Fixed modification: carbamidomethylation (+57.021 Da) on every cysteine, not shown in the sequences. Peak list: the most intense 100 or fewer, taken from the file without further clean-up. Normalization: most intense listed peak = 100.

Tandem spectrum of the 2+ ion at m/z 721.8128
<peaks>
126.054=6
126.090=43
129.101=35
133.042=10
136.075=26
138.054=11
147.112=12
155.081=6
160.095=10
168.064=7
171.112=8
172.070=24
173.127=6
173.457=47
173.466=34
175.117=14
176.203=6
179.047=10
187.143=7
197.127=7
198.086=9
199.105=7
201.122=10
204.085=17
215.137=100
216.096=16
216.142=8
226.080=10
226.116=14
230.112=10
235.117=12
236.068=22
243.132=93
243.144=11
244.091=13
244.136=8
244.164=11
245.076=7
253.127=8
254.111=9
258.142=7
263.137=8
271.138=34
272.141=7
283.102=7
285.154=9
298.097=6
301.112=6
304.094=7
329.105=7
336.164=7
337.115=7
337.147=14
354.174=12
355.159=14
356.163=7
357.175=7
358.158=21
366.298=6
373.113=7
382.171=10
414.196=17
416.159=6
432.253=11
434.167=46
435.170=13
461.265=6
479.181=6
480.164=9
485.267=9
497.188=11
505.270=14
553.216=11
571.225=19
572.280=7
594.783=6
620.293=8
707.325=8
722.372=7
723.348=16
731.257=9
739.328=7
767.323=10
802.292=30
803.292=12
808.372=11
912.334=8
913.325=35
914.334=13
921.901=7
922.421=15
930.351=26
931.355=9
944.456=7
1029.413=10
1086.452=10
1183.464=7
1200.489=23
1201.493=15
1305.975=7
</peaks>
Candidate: IENGVQACHPTGC [0.99]
Calculated monoisotopic mass: 1441.6078 Da; Matched intensity: 46%; Cleavages seen: 11 of 12; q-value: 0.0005; Precursor neutral mass: 1441.611 Da
Explained peaks: 133.042 immonium C(cam), 179.047 y1, 215.137 a2, 216.142 a2 isotope, 236.068 y2, 243.132 b2, 244.136 b2 isotope, 271.138 int(NGV), 272.141 int(NGV) isotope, 283.102 int(ENG-H2O), 285.154 int(GVQ), 301.112 int(ENG), 336.164 int(HPT), 337.115 y3, 357.175 b3, 414.196 b4, 416.159 y4-H2O, 434.167 y4, 435.170 y4 isotope, 497.188 int(QACH), 553.216 y5-H2O, 571.225 y5, 731.257 y6, 802.292 y7, 803.292 y7 isotope, 912.334 y8-H2O, 913.325 y8-NH3, 914.334 y8-NH3 isotope, 930.351 y8, 931.355 y8 isotope, 1029.413 y9, 1183.464 y11-NH3, 1200.489 y11, 1201.493 y11 isotope

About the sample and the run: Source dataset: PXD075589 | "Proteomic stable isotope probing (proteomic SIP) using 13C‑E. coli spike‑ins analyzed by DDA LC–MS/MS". Conditions of this sample: organism: mouse gut microbiome with Escherichia coli spike-in; material: feces peptides spiked with E. coli peptides; treatment: 13C-labeled E. coli peptide spike-in; dose: 50 atom% 13C. The proteins were cleaved with trypsin. Acquisition details: instrument Orbitrap Fusion, fragmentation HCD.